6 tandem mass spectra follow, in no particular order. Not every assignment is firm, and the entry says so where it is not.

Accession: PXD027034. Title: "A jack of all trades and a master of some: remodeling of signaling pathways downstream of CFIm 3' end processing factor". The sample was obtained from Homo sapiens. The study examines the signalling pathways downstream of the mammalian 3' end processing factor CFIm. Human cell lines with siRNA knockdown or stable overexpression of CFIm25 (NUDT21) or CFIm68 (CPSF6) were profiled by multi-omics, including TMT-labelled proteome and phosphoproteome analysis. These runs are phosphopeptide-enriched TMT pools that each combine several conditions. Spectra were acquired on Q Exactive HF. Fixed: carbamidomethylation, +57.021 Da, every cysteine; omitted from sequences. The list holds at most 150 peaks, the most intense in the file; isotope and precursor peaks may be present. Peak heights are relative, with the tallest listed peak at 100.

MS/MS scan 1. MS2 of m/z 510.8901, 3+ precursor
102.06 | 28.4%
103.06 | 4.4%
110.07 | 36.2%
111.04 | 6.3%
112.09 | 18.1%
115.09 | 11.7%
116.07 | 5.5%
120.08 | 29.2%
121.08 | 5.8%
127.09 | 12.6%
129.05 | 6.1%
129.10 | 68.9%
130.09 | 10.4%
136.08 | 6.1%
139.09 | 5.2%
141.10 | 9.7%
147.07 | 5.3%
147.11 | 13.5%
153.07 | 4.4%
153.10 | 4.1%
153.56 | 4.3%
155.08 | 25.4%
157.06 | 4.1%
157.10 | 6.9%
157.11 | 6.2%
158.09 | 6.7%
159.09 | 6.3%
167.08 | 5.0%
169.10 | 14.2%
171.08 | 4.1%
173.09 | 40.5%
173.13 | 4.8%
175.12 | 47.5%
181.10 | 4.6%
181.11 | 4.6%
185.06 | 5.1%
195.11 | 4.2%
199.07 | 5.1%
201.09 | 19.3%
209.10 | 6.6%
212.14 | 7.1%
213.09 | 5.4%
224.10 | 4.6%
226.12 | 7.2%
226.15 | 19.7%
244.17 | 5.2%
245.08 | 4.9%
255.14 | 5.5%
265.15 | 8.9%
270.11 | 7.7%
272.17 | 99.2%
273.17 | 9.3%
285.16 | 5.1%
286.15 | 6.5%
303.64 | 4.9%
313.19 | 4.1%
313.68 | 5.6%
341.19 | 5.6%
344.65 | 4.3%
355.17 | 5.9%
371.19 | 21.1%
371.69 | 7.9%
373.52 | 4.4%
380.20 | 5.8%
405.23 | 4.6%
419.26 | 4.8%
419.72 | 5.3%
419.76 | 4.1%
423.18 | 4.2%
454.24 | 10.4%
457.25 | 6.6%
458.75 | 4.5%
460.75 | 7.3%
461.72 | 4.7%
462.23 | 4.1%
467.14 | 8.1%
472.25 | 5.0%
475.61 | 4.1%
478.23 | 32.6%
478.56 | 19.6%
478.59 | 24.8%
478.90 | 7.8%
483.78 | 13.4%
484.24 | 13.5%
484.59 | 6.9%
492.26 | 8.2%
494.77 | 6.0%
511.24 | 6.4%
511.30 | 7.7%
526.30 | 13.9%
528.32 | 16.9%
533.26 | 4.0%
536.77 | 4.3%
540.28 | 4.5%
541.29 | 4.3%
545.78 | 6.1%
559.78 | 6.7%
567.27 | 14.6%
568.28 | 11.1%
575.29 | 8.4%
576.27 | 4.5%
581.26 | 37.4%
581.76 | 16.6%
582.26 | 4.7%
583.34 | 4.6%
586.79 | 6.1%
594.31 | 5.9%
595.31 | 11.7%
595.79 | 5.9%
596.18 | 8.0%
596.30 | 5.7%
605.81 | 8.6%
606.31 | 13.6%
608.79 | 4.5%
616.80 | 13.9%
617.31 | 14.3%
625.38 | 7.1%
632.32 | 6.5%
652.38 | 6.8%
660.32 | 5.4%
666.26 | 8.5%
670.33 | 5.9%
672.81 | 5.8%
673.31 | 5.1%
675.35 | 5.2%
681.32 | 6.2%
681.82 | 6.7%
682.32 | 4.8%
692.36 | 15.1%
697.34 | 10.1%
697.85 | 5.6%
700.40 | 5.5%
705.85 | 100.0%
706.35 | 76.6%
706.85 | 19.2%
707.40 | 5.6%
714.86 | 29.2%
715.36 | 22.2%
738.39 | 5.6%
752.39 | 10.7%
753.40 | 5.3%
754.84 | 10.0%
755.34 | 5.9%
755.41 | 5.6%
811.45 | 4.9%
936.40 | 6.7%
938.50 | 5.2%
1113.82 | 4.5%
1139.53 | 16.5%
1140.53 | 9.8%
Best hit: no confident match

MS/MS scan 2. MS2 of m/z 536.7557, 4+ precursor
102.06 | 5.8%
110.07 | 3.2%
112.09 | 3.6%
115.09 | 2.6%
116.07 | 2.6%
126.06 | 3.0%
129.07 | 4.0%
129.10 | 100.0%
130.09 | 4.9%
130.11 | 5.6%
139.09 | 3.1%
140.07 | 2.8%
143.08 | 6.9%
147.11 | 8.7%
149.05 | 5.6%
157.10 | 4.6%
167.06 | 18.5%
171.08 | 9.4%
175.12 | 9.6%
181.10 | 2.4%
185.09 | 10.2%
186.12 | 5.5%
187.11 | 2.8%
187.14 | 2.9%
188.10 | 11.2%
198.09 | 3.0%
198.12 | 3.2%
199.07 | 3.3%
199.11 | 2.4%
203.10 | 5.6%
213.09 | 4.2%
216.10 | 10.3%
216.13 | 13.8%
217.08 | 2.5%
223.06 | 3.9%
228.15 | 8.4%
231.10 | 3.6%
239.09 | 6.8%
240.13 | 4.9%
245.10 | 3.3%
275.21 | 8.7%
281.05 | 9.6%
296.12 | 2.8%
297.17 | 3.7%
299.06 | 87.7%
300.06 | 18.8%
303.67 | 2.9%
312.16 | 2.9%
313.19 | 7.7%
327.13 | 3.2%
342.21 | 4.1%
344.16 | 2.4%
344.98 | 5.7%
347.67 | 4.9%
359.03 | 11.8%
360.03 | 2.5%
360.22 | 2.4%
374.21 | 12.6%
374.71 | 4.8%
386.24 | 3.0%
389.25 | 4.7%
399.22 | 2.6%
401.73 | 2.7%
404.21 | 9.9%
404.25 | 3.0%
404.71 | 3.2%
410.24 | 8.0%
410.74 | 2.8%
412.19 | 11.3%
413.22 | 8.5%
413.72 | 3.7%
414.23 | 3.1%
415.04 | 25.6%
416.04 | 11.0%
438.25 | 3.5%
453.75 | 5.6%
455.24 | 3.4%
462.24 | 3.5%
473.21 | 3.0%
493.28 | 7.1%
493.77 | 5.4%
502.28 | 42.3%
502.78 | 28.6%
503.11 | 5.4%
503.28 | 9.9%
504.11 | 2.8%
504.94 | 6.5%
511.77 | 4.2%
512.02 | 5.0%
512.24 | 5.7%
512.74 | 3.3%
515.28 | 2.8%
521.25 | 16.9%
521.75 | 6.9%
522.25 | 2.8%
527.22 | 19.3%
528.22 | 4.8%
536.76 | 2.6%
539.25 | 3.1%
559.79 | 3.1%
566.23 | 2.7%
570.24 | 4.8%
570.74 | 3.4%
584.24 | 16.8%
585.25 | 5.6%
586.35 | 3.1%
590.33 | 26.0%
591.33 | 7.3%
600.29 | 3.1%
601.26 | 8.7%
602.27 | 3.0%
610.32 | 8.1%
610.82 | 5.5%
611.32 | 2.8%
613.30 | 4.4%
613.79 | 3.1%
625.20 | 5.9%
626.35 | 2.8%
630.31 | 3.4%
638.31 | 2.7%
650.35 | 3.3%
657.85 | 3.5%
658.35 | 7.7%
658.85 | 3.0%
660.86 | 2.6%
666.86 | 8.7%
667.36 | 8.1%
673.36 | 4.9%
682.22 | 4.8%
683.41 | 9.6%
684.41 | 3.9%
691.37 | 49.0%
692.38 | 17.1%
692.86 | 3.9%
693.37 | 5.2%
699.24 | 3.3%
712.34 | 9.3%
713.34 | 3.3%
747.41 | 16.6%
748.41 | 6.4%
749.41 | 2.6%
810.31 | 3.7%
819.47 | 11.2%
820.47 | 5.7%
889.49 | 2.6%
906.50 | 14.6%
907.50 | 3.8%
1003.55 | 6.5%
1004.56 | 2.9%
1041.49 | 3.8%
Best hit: not identified

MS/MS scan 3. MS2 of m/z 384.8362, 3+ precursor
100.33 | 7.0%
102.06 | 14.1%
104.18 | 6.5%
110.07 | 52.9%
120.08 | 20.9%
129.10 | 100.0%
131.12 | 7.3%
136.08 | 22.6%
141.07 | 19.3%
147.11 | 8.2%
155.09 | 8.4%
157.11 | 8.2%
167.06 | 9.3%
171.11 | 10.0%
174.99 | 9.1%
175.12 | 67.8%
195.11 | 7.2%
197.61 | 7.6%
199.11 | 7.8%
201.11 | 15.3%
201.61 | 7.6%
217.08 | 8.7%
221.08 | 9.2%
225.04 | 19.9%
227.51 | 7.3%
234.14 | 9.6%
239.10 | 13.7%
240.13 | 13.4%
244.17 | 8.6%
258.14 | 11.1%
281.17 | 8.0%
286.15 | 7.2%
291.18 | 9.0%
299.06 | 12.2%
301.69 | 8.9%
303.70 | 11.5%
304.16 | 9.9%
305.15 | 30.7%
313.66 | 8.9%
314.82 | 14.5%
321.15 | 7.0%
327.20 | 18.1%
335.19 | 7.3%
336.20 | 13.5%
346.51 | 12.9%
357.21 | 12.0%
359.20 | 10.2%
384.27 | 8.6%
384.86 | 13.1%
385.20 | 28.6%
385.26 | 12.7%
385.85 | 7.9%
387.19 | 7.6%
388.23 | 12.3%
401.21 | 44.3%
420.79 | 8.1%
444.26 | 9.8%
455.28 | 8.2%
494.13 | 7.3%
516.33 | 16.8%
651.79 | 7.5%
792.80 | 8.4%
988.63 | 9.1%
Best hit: none found

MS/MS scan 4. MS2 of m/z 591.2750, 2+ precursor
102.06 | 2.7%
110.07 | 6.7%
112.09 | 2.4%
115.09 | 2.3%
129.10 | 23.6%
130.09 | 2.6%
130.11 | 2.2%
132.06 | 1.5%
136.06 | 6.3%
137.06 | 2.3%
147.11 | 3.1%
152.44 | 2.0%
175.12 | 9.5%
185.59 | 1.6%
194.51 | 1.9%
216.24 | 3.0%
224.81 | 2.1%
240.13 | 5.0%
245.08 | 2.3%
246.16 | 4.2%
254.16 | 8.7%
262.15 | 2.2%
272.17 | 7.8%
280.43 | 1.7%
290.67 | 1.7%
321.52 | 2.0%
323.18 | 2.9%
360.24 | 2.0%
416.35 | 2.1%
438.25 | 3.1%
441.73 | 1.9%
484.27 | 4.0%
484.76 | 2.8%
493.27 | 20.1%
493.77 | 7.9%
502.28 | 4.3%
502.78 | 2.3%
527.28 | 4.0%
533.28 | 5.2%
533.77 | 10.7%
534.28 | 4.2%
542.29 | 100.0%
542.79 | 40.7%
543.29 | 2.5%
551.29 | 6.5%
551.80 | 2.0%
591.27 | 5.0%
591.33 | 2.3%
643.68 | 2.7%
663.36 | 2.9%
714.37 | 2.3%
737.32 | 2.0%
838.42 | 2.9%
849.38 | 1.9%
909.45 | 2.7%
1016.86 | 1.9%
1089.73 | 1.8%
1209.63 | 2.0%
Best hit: unassigned

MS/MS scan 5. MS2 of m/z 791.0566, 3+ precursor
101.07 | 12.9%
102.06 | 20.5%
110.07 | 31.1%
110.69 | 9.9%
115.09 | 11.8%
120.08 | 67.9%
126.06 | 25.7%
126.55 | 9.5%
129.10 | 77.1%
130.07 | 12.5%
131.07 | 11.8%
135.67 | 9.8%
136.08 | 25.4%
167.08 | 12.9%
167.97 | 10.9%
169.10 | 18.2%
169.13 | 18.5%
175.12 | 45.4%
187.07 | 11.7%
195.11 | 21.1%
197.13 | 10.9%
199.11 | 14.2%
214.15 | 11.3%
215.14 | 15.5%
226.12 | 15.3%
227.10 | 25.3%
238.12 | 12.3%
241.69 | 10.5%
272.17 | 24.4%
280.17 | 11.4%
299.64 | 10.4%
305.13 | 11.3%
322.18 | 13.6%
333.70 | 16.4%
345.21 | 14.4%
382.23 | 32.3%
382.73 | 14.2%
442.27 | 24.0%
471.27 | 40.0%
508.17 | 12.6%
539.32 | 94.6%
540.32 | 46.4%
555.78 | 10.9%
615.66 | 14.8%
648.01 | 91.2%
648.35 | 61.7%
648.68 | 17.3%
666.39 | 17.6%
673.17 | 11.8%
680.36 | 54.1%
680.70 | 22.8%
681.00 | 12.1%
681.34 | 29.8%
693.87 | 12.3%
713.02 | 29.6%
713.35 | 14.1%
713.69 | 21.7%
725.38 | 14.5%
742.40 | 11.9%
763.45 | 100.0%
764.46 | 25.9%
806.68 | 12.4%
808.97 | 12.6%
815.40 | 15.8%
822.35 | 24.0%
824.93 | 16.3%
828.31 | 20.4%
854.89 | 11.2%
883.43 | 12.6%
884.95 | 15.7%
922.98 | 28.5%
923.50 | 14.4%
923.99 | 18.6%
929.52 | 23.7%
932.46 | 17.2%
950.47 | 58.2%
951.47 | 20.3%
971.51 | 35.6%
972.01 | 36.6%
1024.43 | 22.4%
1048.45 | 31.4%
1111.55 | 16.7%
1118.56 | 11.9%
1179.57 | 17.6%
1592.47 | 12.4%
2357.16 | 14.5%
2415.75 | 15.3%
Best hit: unidentified

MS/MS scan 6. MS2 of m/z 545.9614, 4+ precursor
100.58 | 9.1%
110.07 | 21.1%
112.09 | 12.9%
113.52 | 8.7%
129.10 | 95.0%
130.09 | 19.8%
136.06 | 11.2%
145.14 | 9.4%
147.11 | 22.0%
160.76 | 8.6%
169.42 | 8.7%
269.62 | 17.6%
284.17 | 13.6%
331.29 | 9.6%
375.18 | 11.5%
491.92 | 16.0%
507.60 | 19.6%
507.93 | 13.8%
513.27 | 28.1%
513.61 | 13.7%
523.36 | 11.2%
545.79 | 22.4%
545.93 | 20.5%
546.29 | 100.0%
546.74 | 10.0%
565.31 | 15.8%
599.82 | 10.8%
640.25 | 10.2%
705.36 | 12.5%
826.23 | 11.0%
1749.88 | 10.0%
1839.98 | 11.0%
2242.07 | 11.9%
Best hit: none found